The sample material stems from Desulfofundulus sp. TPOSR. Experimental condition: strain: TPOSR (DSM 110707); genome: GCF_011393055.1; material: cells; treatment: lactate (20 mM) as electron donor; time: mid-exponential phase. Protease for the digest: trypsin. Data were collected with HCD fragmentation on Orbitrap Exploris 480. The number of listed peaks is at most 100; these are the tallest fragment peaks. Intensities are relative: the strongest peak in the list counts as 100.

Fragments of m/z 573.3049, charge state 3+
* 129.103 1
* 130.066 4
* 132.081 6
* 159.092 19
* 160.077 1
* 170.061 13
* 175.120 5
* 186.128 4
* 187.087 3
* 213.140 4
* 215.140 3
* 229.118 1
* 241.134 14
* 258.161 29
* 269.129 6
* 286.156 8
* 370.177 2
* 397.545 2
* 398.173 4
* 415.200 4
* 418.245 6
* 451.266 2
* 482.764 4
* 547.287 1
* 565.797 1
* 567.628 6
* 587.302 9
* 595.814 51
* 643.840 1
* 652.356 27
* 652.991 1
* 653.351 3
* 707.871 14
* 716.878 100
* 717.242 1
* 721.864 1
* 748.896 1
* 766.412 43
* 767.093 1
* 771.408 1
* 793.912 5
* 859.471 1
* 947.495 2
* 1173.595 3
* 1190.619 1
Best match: WVEIPEEVREIYR - 99%
Elemental formula: C79H120N20O23; Calculated mass: 1716.8835 Da; Mass error: +5.4 ppm; Bonds covered: 9 of 12; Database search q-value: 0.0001; Order not fixed by the main ion series: V8-E10, I11-Y12
Labelled peaks:
y1 +R	175.120
y3 +IY	451.266
y6²⁺ +VRE	418.245
y7²⁺ +E	482.764
y8²⁺ +E	547.287
y9 +P	1190.619
y9²⁺	595.814
y10²⁺ +I	652.356
y11²⁺ +E	716.878
y12²⁺ +V	766.412
b2 +WV	286.156
b3 +E	415.200
y7-NH3	947.495
y9-NH3	1173.595
y9-NH3²⁺	587.302
y10-NH3²⁺	643.840
y11-H2O²⁺	707.871
a2	258.161
prec-NH3³⁺	567.628
int(VE)	229.118
imm W	159.092